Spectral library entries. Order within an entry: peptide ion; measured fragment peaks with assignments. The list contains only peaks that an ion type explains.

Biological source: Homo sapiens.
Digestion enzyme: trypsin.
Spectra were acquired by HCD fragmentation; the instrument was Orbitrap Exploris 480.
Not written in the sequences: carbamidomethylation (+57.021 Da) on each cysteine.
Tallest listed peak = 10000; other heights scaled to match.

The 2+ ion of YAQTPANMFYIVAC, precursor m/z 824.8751
120.081=981 imm(F)
133.043=861 imm(C(cam))
136.075=2576 imm(Y)
179.048=10000 y1
250.085=7935 y2
349.151=1134 y3
363.164=562 b3
462.237=464 y4
464.215=820 b4
561.245=570 int(PANMF)
724.313=1229 int(PANMFY)
859.381=511 b8-H2O
877.382=1169 b8
1006.444=618 b9-H2O
1007.454=742 b9-H2O isotope
1024.445=1608 b9
1169.521=604 b10-H2O
1170.501=865 b10-NH3
1187.529=2026 b10
1300.589=843 b11
Match confidence: 0.99